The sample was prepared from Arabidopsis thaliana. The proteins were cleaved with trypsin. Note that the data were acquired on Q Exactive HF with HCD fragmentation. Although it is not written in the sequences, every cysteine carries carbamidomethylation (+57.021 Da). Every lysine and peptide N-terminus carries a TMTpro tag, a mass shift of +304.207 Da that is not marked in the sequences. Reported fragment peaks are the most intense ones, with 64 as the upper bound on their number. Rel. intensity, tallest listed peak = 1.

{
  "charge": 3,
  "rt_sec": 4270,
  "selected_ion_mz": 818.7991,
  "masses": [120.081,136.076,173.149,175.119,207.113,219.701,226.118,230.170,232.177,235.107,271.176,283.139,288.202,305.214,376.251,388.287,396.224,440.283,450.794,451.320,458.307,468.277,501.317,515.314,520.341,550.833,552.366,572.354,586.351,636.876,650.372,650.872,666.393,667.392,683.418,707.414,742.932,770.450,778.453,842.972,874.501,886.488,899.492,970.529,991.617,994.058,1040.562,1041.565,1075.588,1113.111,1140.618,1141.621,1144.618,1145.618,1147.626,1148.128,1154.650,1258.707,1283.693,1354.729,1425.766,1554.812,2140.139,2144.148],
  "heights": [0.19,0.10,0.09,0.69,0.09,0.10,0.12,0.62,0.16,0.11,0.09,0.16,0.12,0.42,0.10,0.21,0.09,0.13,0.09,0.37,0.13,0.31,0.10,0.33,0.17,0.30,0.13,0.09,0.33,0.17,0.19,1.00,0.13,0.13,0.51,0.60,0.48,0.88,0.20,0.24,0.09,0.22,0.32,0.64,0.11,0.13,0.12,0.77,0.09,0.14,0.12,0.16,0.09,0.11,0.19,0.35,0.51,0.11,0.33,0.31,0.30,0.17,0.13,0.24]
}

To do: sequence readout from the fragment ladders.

The precursor at m/z 818.7991 with charge 3+ has a neutral mass of 2453.375 Da.

We read the y series from the C-terminus, starting from water plus a proton (19.018):
y1 175.119: +156.101 = R
y2 288.202: +113.083 = L/I
y4 458.307: +170.105 = possibly A + V, or G + L/I (order not shown)
y6 683.418: +225.111 = possibly P + Q (order not shown)
y7 770.450: +87.032 = S
y8 899.492: +129.042 = E
y9 970.529: +71.037 = A
y10 1041.565: +71.036 = A
y11 1154.650: +113.085 = L/I
y12 1283.693: +129.043 = E
y13 1354.729: +71.036 = A
y14 1425.766: +71.037 = A
y15 1554.812: +129.046 = E
From the final y ion to the full peptide (MH+): 899.57 = possibly K(+304.21) + Y, after taking off the terminal +304.21 (order not shown)

Together the steps give [899.57 Da]EAAELAAES[225.111 Da][170.105 Da]LR, with each open stretch written as its mass. Read L as L or I.

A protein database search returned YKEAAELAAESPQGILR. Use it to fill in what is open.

The gap of 899.57 is [+304.2071]-YK[+304.2071], calculated 899.573.
The gap of 225.111 is PQ, calculated 225.111.
The gap of 170.105 is GI, calculated 170.106.
Whole peptide: calculated 2453.378 Da, measured 2453.375.

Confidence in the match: 99%
Peak labels:
650.872,b_6++
770.450,y_7
1041.565,y_10
175.119,y_1
970.529,y_9
707.414,b_7++
683.418,y_6
1154.650,y_11
742.932,b_8++
305.214,intact tag
1283.693,y_12
586.351,b_5++
515.314,b_3++
899.492,y_8
468.277,b_1
1354.729,y_13
550.833,b_4++
1425.766,y_14
842.972,b_10++
886.488,b_11++
778.453,b_9++
1554.812,y_15
283.139,internal-PQG
994.058,y_16++
666.393,y_6-NH3
440.283,a_1
458.307,y_4
226.118,internal-PQ
288.202,y_2
136.076,immonium Y
450.794,b_2++
1075.588,b_15-NH3++
396.224,internal-PQGI
271.176,y_2-NH3